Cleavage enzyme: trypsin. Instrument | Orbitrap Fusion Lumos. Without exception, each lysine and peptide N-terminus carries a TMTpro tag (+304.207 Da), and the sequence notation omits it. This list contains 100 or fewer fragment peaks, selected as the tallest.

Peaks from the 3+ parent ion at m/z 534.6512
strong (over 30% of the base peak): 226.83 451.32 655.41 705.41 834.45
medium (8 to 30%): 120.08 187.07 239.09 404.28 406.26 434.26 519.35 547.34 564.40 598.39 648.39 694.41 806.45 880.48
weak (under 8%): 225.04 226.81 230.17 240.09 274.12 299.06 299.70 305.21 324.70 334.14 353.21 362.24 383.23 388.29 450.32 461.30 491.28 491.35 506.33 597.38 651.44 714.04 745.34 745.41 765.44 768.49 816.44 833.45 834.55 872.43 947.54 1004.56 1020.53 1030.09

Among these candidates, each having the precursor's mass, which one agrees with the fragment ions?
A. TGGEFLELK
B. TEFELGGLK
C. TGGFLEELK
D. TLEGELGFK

Candidate D.

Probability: 0.99
Annotation: immonium F (120.08), internal EG (187.07), y2++ (299.70), tag ion (305.21), b1 (406.26), y1 (451.32), a2 (491.35), b2 (519.35), y2 (598.39), b3 (648.39), y3 (655.41), b4 (705.41), y4 (768.49), a5 (806.45), b5-H2O (816.44), b5 (834.45), b6 (947.54), b7 (1004.56)